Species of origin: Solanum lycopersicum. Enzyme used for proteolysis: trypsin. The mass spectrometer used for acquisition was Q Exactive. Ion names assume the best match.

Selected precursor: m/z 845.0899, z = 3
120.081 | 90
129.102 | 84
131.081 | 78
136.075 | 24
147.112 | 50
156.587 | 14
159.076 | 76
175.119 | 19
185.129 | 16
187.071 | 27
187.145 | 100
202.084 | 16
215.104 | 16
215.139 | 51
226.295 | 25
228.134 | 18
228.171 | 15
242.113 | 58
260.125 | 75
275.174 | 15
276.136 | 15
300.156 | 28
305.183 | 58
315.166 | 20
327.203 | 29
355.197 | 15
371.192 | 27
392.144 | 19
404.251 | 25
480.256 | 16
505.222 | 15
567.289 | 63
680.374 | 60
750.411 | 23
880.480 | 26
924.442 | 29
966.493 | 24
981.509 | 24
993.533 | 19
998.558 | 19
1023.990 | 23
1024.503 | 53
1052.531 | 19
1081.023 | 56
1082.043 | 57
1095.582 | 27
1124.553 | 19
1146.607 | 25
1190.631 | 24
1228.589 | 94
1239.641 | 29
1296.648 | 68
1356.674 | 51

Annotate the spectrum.
  120.08 imm. F
  129.10 y1-H2O
  131.08 a2
  147.11 y1
  159.08 b2
  187.07 int(DA)
  187.15 int(TI-CO)
  202.08 int(NS)
  215.14 int(TI)
  228.13 int(IN)
  228.17 int(VK)
  242.11 b3-H2O
  260.13 b3
  276.14 int(FQ)
  305.18 y3
  315.17 int(INS)
  355.20 b4-H2O
  392.14 int(FDE)
  404.25 y4
  750.41 y7
  966.49 y9
  1023.99 y18²⁺
  1081.02 y19²⁺
  1228.59 y11
  1356.67 y12

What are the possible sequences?
SATINSIFDEVKFDTDAFQVGTK, probability 0.99

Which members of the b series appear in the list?
b2 and b3.